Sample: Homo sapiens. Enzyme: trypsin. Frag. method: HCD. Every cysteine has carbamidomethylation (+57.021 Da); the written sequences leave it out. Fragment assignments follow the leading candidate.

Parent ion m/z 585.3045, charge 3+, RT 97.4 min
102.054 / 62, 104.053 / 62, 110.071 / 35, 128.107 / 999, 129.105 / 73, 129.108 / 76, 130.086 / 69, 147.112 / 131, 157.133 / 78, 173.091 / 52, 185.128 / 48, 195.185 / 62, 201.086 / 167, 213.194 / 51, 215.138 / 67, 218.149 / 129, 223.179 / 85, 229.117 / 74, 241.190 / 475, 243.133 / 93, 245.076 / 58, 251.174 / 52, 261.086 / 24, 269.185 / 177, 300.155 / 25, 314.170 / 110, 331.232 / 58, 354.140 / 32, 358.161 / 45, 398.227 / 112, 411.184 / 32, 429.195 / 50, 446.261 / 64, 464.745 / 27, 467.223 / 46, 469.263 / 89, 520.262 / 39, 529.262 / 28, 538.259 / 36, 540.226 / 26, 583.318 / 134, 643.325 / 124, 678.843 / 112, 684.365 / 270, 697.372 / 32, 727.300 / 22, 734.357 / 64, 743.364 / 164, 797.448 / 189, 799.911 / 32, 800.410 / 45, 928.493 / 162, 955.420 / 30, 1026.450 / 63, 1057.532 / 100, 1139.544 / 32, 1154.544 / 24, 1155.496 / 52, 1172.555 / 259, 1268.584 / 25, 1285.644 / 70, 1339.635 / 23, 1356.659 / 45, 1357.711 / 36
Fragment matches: [(147.11, "y1"), (218.15, "y2"), (331.23, "y3"), (446.26, "y4"), (583.32, "y5"), (684.37, "y6"), (797.45, "y7"), (928.49, "y8"), (464.75, "y8 2+"), (1057.53, "y9"), (1172.56, "y10"), (1285.64, "y11"), (643.33, "y11 2+"), (678.84, "y12 2+"), (743.36, "y13 2+"), (799.91, "y14 2+"), (269.19, "b2"), (398.23, "b3"), (469.26, "b4"), (697.37, "b6"), (130.09, "y1-NH3"), (520.26, "y9-H2O 2+"), (1154.54, "y10-H2O"), (734.36, "y13-H2O 2+"), (251.17, "b2-H2O"), (128.11, "a1"), (241.19, "a2"), (157.13, "int. AL-CO"), (173.09, "int. EA-CO"), (185.13, "int. AL"), (201.09, "int. EA"), (215.14, "int. LT"), (229.12, "int. LD"), (243.13, "int. LE"), (245.08, "int. DE"), (300.16, "int. ALD"), (314.17, "int. LEA"), (354.14, "int. THD"), (358.16, "int. LDE"), (429.20, "int. EALD"), (467.22, "int. LTHD"), (102.05, "immonium E"), (104.05, "immonium M"), (110.07, "immonium H"), (129.11, "a1 isotope"), (800.41, "y14 2+ isotope")]
First choice: [+42.0106]-LLEALDEMLTHDIAK
Reliability: confident, 99%
Molecular formula: C77H128N18O26S; Calculated monoisotopic mass: 1752.8968 Da; Cleavages seen: 14 of 14; Protein: EH domain-containing protein 2 (EHD2, Q9NZN4); Protein positions: 378-392; Protein's organism: Homo sapiens; Order not shown by the fragments: none